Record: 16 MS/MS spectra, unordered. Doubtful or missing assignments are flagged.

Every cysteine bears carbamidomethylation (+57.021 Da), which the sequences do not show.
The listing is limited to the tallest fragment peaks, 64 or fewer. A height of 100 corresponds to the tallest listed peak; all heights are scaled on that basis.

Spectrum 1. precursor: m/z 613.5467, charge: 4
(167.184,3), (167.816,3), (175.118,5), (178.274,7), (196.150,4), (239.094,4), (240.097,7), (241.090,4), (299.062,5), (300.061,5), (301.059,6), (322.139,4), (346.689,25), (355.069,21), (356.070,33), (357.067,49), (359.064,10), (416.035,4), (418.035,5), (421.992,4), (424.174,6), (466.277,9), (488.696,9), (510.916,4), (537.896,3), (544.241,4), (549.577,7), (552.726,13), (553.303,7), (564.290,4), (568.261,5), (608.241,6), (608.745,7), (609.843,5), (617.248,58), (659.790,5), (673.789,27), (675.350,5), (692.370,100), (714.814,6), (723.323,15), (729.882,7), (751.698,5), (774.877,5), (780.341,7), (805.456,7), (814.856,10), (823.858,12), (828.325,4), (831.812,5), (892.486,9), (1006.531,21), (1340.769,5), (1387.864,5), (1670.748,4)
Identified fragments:
175.118 y1
322.139 b5-H2O 2+
346.689 y5 2+
424.174 b7 2+
466.277 y3
488.696 b8 2+
549.577 b14 3+
552.726 b9 2+
553.303 y9 2+
568.261 b10-H3PO4 2+
608.241 b10-H2O 2+
608.745 b10-H2O 2+ M+1
609.843 y10 2+
617.248 b10 2+
673.789 b11 2+
675.350 y5-NH3
692.370 y5
714.814 b12-NH3 2+
723.323 b12 2+
729.882 y12-NH3 2+
774.877 b14-H3PO4 2+
780.341 b13 2+
805.456 y6
814.856 b14-H2O 2+
823.858 b14 2+
892.486 y7
1006.531 y8
Suggested sequence: HRSIS(ph)GEEQEIVNSLPEYKR
Certainty: uncertain, 55%
Alternatives: HRS(ph)ISGEEQEIVNSLPEYKR, uncertain, 40%

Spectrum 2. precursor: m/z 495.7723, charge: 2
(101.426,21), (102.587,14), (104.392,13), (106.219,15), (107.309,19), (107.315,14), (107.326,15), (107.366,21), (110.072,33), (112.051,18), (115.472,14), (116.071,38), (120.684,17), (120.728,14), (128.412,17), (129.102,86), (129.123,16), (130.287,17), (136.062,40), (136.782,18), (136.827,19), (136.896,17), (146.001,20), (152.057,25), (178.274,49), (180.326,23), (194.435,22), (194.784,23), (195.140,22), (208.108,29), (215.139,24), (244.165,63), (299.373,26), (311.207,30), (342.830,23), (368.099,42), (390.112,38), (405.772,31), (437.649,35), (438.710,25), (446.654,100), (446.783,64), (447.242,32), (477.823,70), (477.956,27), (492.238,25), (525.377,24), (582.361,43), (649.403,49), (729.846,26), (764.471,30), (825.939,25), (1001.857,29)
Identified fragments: nothing assigned
Suggested sequence: no confident match

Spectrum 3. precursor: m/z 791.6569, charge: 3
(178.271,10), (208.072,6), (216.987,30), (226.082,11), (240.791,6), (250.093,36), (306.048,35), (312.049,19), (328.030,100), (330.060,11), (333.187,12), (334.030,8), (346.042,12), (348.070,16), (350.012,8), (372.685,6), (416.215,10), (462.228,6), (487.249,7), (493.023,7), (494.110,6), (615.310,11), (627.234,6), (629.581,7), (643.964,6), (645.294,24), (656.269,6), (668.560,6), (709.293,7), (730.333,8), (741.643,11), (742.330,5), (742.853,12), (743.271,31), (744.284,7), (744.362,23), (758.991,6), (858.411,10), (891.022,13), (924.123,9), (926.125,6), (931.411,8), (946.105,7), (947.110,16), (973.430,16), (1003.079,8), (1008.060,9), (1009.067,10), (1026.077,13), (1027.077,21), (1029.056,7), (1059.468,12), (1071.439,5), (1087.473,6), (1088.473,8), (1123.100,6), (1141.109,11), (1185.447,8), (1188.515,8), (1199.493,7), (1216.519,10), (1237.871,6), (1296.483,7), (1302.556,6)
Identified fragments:
333.187 y3
372.685 y7-H3PO4 2+
416.215 b4
462.228 y4
487.249 b5
615.310 b6
645.294 y6-H3PO4
709.293 b13 2+
730.333 b7
743.271 y6
744.284 y6 M+1
744.362 y7-H3PO4
758.991 precursor-H3PO4 3+
858.411 y8-H3PO4
931.411 b9
973.430 y9-H3PO4
1059.468 b10
1087.473 y10-H3PO4
1185.447 y10
1188.515 b11
1216.519 y11-H3PO4
1296.483 y11-H2O
1302.556 b12
Suggested sequence: GKETAQDNSQENDNVS(ph)NEGTR
Certainty: secure, 98%

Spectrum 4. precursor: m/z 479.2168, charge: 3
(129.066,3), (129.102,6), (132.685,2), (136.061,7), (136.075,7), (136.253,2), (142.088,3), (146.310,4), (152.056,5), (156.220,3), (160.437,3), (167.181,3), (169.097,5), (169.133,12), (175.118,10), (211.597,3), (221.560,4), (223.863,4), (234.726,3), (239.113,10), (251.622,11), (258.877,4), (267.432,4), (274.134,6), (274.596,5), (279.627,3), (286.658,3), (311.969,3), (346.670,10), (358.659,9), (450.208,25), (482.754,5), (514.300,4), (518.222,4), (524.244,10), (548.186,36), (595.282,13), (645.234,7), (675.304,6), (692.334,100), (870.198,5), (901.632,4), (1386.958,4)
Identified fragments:
169.097 int PA
175.118 y1
239.113 b2
274.134 b5-H3PO4 2+
274.596 b4 2+
346.670 y6 2+
450.208 b4-H3PO4
518.222 int PASFD
524.244 y4
548.186 b4
595.282 y5
645.234 b5
675.304 y6-NH3
692.334 y6
Suggested sequence: THT(ph)QPVPASFDR
Certainty: probable, 95%

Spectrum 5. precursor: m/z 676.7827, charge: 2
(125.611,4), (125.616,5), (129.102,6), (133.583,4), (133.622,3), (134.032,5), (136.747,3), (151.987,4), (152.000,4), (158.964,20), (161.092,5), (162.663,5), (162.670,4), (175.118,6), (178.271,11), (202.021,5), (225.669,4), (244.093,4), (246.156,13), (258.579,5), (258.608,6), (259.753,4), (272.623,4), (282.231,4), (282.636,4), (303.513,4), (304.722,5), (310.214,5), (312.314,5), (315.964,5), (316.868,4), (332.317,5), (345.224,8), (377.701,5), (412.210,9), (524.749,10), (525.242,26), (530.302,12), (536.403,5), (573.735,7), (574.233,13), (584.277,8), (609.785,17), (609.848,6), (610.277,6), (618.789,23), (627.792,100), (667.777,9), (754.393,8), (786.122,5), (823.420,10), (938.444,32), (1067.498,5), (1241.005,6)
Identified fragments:
161.092 a2
175.118 y1
244.093 int QD
246.156 y2
345.224 y3
377.701 y7 2+
412.210 y8-H3PO4 2+
530.302 y5
573.735 y10-H2O 2+
574.233 y10-NH3 2+
584.277 y11-H3PO4 2+
627.792 precursor-H3PO4 2+
667.777 precursor-H2O 2+
754.393 y7
823.420 y8-H3PO4
938.444 y9-H3PO4
Suggested sequence: STQDS(ph)SHNAVAR
Certainty: probable, 95%

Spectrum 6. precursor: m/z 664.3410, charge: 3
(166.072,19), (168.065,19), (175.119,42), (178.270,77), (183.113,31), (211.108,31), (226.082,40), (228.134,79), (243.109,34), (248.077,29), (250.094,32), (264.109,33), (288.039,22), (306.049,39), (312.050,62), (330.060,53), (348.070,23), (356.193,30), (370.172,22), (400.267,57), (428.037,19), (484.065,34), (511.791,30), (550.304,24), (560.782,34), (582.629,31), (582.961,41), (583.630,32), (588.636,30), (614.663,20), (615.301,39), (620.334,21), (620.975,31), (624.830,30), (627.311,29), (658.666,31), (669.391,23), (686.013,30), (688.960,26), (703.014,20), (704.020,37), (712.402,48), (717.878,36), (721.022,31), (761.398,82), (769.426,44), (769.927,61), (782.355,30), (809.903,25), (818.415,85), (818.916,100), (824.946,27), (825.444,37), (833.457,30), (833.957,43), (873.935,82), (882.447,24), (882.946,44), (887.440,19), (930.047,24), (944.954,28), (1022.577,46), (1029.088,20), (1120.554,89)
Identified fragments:
175.119 y1
211.108 b2-NH3
228.134 b2
243.109 int NQ
356.193 b3
400.267 y3
511.791 y9-H3PO4 2+
560.782 y9 2+
588.636 y15 3+
624.830 y10 2+
658.666 precursor-NH3 3+
712.402 y13-H3PO4 2+
717.878 y12 2+
761.398 y13 2+
769.426 y14-H3PO4 2+
769.927 y14-H3PO4 2+ M+1
782.355 y6
809.903 y14-NH3 2+
818.415 y14 2+
818.916 y14 2+ M+1
833.457 y15-H3PO4 2+
833.957 y15-H3PO4 2+ M+1
873.935 y15-NH3 2+
882.447 y15 2+
882.946 y15 2+ M+1
1022.577 y9-H3PO4
1120.554 y9
Suggested sequence: LNQNSSVKPQINTS(ph)PKR
Certainty: probable, 95%
Alternatives: LNQNSSVKPQINT(ph)SPKR, outside chance, 5%

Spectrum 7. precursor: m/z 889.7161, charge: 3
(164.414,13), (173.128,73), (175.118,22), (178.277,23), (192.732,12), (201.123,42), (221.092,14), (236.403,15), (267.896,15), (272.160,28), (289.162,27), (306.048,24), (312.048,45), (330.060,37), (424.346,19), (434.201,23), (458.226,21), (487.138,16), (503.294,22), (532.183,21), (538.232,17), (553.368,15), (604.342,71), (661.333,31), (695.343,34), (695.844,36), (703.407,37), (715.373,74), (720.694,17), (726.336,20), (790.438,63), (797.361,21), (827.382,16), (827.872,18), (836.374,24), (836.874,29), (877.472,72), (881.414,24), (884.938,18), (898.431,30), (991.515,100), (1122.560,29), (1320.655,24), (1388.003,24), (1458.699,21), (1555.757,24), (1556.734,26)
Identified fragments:
173.128 a2
175.118 y1
201.123 b2
272.160 b3
289.162 y2
458.226 b5
503.294 y4
604.342 y5
695.343 y13-H3PO4 2+
695.844 y13-H3PO4 2+ M+1
703.407 y6
726.336 b8-H3PO4
790.438 y7
827.382 b9-H3PO4
836.374 y15 2+
836.874 y15 2+ M+1
877.472 y8
898.431 b10-H3PO4
991.515 y9
1122.560 y10
1320.655 y12
Suggested sequence: TVAADQS(ph)ATAPSS(ph)PTMNSSVTTINR
Certainty: favoured, 75%
Alternatives: TVAADQSAT(ph)APSS(ph)PTMNSSVTTINR, outside chance, 15%

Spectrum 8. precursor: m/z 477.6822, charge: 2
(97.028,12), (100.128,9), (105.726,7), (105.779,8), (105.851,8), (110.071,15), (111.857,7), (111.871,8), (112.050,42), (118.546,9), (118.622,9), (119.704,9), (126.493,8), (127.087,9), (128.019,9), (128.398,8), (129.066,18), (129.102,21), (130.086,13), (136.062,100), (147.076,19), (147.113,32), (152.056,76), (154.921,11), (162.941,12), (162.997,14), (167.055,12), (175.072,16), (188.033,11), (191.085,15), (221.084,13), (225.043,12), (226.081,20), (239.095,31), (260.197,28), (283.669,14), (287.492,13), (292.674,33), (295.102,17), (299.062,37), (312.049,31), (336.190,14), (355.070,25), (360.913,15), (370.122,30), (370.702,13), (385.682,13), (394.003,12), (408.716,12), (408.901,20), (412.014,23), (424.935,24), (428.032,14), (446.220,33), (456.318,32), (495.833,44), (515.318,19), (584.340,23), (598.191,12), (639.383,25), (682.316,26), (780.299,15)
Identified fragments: nothing assigned
Suggested sequence: unknown

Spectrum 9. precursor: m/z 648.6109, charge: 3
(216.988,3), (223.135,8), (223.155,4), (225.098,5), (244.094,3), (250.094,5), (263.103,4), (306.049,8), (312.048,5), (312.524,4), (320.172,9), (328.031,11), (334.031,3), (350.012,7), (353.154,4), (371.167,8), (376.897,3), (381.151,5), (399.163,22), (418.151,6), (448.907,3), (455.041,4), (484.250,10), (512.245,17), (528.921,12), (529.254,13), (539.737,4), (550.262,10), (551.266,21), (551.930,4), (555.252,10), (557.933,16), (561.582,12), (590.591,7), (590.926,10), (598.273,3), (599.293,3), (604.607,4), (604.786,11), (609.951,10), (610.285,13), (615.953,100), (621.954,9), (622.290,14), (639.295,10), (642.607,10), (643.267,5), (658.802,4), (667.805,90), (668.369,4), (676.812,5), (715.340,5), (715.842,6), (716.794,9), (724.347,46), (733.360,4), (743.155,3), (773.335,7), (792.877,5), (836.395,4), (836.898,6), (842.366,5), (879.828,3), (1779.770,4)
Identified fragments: nothing assigned
Suggested sequence: no reliable match

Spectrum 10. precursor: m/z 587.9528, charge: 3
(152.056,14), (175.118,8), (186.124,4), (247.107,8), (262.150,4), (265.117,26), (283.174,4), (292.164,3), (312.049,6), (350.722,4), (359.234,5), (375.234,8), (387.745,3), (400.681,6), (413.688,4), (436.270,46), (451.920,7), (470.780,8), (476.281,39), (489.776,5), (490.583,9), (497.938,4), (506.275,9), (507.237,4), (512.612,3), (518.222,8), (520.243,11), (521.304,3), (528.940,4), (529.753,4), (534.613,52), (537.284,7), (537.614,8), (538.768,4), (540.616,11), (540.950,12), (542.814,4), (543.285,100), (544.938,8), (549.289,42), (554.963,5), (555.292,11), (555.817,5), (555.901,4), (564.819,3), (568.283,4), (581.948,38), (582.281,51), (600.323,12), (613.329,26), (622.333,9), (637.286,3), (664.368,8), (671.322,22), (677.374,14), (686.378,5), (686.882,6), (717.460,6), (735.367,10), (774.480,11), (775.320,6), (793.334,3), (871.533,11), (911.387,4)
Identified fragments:
175.118 y1
186.124 int GK
262.150 y2
265.117 a2
283.174 int PGK
292.164 int YK
350.722 y6-NH3 2+
359.234 y6 2+
375.234 y3
387.745 y7 2+
436.270 y8 2+
470.780 y9-H3PO4 2+
476.281 y4
490.583 y13 3+
518.222 b4-H2O
521.304 y10-H3PO4 2+
544.938 y14 3+
555.292 precursor-H3PO4 3+
564.819 y11-H3PO4 2+
581.948 precursor-H2O 3+
582.281 precursor-H2O 3+ M+1
622.333 y12-H3PO4 2+
671.322 y12 2+
686.378 y13-H3PO4 2+
686.882 y13-H3PO4 2+ M+1
717.460 y6
735.367 y13 2+
774.480 y7
793.334 b7-H3PO4
871.533 y8
Suggested sequence: EYKDSTS(ph)PGKLTLSR
Certainty: probable, 95%

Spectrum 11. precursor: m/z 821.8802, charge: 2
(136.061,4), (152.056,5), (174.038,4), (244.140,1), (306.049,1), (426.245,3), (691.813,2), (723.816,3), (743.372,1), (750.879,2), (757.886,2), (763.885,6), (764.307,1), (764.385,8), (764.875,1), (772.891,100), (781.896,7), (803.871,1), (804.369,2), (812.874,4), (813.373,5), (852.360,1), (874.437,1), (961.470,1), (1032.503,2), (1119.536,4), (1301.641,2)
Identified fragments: nothing assigned
Suggested sequence: not identified

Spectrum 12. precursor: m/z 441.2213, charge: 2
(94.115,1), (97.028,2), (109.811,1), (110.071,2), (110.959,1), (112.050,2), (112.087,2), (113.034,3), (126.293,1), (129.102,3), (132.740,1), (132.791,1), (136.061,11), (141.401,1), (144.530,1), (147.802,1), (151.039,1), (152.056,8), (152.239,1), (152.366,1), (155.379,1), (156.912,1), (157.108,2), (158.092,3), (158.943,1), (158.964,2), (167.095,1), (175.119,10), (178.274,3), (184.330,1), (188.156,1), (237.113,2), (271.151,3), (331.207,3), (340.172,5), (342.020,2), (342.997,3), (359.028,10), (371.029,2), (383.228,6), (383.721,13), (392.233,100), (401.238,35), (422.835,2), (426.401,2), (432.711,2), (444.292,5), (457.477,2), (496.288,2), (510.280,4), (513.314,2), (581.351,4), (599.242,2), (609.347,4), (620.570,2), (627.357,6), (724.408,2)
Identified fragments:
112.087 imm. R-NH3
157.108 y1-H2O
158.092 y1-NH3
175.119 y1
271.151 b2
331.207 y3
340.172 b3-H3PO4
392.233 precursor-H3PO4 2+
432.711 precursor-NH3 2+
444.292 y4
510.280 b5-H3PO4
513.314 y5-H3PO4
609.347 b6-H3PO4
627.357 y6-H3PO4
Suggested sequence: RNS(ph)LGVR
Certainty: secure, 99%

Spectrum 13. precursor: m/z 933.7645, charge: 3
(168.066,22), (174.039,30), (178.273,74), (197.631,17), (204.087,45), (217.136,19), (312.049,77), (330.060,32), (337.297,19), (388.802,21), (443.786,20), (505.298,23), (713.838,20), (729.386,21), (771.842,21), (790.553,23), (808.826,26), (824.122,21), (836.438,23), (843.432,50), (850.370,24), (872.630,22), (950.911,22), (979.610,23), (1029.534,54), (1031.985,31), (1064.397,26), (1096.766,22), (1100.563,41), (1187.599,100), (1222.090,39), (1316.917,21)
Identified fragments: nothing assigned
Suggested sequence: unassigned

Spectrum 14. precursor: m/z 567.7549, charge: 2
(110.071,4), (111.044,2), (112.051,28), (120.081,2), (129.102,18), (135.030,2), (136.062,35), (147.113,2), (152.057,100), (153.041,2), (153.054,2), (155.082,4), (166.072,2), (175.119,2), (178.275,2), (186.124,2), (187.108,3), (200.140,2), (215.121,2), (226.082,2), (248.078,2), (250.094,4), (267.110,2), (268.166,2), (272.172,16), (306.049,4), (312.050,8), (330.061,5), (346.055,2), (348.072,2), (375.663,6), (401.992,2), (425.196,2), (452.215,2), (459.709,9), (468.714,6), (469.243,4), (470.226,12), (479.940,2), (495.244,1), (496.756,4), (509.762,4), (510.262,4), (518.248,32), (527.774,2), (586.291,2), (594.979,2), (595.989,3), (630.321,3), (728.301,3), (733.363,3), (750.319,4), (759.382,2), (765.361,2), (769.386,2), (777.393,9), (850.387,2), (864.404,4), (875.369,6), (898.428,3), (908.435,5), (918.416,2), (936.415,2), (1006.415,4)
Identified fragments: nothing assigned
Suggested sequence: no reliable match

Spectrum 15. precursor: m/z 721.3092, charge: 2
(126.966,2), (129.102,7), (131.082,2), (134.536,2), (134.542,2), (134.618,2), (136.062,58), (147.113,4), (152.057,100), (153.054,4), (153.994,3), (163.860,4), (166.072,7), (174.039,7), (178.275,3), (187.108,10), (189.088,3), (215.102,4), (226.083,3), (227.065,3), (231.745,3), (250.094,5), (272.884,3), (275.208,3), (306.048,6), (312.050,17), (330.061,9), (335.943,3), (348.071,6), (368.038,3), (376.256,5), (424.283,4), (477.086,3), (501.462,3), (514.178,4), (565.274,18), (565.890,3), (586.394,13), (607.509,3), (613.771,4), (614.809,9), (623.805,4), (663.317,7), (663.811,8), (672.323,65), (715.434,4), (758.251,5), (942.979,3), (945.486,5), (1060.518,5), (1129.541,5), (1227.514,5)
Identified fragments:
129.102 y1-H2O
147.113 y1
187.108 a2
215.102 b2
275.208 y2
376.256 y3
514.178 b5-H3PO4
565.274 y10-H3PO4 2+
586.394 y5
614.809 y11-H3PO4 2+
672.323 precursor-H3PO4 2+
715.434 y6
758.251 b7-H3PO4
945.486 y8
1060.518 y9
1129.541 y10-H3PO4
1227.514 y10
Suggested sequence: DVS(ph)DDDEPLTKK
Certainty: secure, 99%

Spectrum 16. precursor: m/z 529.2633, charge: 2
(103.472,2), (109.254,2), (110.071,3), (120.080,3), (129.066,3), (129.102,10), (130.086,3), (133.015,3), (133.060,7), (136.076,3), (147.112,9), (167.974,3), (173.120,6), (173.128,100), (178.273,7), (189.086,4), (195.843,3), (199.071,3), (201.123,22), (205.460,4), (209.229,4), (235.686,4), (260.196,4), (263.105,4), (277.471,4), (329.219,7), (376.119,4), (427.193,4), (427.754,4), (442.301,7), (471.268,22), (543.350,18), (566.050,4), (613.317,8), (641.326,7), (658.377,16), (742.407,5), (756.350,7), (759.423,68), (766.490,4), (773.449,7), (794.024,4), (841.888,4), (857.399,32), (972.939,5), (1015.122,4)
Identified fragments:
129.102 y1-H2O
130.086 y1-NH3
147.112 y1
173.128 a2
201.123 b2
260.196 y2
329.219 y3-H3PO4
427.193 y3
442.301 y4-H3PO4
543.350 y5-H3PO4
613.317 b6-H2O
641.326 y5
658.377 y6-H3PO4
756.350 y6
759.423 y7-H3PO4
857.399 y7
Suggested sequence: SLTDTLS(ph)IK
Certainty: secure, 99%

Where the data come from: Species listed for the study: Saccharomyces cerevisiae and Homo sapiens. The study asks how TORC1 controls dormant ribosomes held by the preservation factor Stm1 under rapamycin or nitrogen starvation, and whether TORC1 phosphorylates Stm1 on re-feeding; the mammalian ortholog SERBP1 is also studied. Spectra were acquired on Orbitrap Fusion Lumos.